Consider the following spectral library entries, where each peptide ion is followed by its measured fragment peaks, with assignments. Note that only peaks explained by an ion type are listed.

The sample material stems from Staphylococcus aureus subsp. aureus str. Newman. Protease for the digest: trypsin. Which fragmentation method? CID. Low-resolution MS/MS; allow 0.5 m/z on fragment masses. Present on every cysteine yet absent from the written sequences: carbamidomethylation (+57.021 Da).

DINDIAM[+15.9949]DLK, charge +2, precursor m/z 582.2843
MZ=201.09|INT=29 [a2],
MZ=229.03|INT=19 [b2],
MZ=242.14|INT=8 [y2-H2O],
MZ=260.17|INT=8 [y2],
MZ=343.24|INT=10 [b3],
MZ=375.24|INT=13 [y3],
MZ=458.11|INT=33 [b4],
MZ=468.16|INT=44 [y8++],
MZ=522.27|INT=22 [y4],
MZ=543.25|INT=18 [a5],
MZ=554.27|INT=11 [b5-NH3],
MZ=571.30|INT=31 [b5],
MZ=573.43|INT=49 [prec-H2O++],
MZ=593.28|INT=96 [y5],
MZ=642.36|INT=15 [b6],
MZ=706.44|INT=25 [y6],
MZ=707.61|INT=7 [y6 iso1],
MZ=789.22|INT=10 [b7],
MZ=821.48|INT=28 [y7],
MZ=822.58|INT=8 [y7 iso1],
MZ=904.41|INT=8 [b8],
MZ=918.45|INT=8 [y8-NH3],
MZ=935.46|INT=100 [y8],
MZ=1017.45|INT=20 [b9]
Certainty: confident

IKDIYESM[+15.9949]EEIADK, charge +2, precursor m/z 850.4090
MZ=333.20|INT=12 [y3],
MZ=446.36|INT=13 [y4],
MZ=633.45|INT=19 [b5],
MZ=704.44|INT=10 [y6],
MZ=734.59|INT=39 [a6],
MZ=762.29|INT=32 [b6],
MZ=794.05|INT=29 [y13++],
MZ=832.61|INT=36 [b7-NH3],
MZ=841.18|INT=100 [prec-H2O++],
MZ=938.42|INT=35 [y8],
MZ=1067.53|INT=34 [y9],
MZ=1068.60|INT=14 [y9 iso1],
MZ=1230.74|INT=36 [y10],
MZ=1231.57|INT=13 [y10 iso1],
MZ=1254.71|INT=11 [b10],
MZ=1367.72|INT=17 [b11],
MZ=1458.52|INT=35 [y12],
MZ=1459.63|INT=15 [y12 iso1]
Certainty: confident

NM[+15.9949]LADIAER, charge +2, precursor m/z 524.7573
MZ=262.08|INT=18 [b2],
MZ=304.19|INT=6 [y2],
MZ=375.17|INT=19 [y3 or b3],
MZ=446.26|INT=8 [b4],
MZ=488.32|INT=16 [y4],
MZ=515.44|INT=100 [prec-H2O++],
MZ=561.29|INT=5 [b5],
MZ=603.37|INT=15 [y5],
MZ=674.34|INT=33 [y6],
MZ=675.34|INT=5 [y6 iso1],
MZ=787.48|INT=35 [y7]
Certainty: confident

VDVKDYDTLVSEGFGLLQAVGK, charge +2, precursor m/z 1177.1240
MZ=502.33|INT=4 [y5],
MZ=557.35|INT=9 [b5],
MZ=720.49|INT=4 [b6],
MZ=785.49|INT=12 [y8],
MZ=786.51|INT=4 [y8 iso1],
MZ=835.50|INT=22 [b7],
MZ=836.57|INT=7 [b7 iso1],
MZ=932.62|INT=6 [y9],
MZ=989.71|INT=34 [y10],
MZ=990.71|INT=10 [y10 iso1],
MZ=1020.82|INT=11 [y19++],
MZ=1031.53|INT=10 [b9-H2O],
MZ=1049.65|INT=15 [b9],
MZ=1050.69|INT=6 [b9 iso1],
MZ=1061.36|INT=14 [y20-H2O++],
MZ=1070.48|INT=100 [y20++],
MZ=1118.79|INT=14 [y11],
MZ=1119.75|INT=6 [y11 iso1],
MZ=1127.93|INT=6 [y21++],
MZ=1130.78|INT=13 [b10-H2O],
MZ=1148.69|INT=29 [b10],
MZ=1149.74|INT=10 [b10 iso1],
MZ=1205.76|INT=56 [y12],
MZ=1206.86|INT=25 [y12 iso1],
MZ=1304.87|INT=37 [y13],
MZ=1305.90|INT=17 [y13 iso1],
MZ=1346.90|INT=5 [b12-H2O],
MZ=1364.81|INT=14 [b12],
MZ=1365.89|INT=7 [b12 iso1],
MZ=1417.99|INT=17 [y14],
MZ=1418.97|INT=8 [y14 iso1],
MZ=1518.95|INT=33 [y15],
MZ=1520.00|INT=15 [y15 iso1],
MZ=1634.13|INT=6 [y16],
MZ=1635.15|INT=6 [y16 iso1],
MZ=1797.17|INT=10 [y17],
MZ=1798.17|INT=5 [y17 iso1],
MZ=1912.12|INT=7 [y18],
MZ=1913.22|INT=8 [y18 iso1]
Certainty: confident

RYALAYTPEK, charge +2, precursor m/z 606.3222
MZ=373.22|INT=56 [y3],
MZ=456.30|INT=5 [y4-H2O],
MZ=474.29|INT=17 [y4],
MZ=487.31|INT=6 [b4-NH3],
MZ=504.22|INT=8 [b4],
MZ=558.26|INT=6 [b5-NH3],
MZ=575.29|INT=19 [b5],
MZ=576.34|INT=10 [b5 iso1],
MZ=597.19|INT=96 [prec-H2O++],
MZ=710.44|INT=5 [a6],
MZ=738.44|INT=28 [b6],
MZ=739.41|INT=9 [b6 iso1],
MZ=811.49|INT=13 [a7],
MZ=821.40|INT=20 [y7 or b7-H2O],
MZ=839.45|INT=100 [b7],
MZ=840.49|INT=28 [b7 iso1],
MZ=1055.51|INT=5 [y9],
MZ=1065.56|INT=32 [b9],
MZ=1066.60|INT=13 [b9 iso1]
Certainty: confident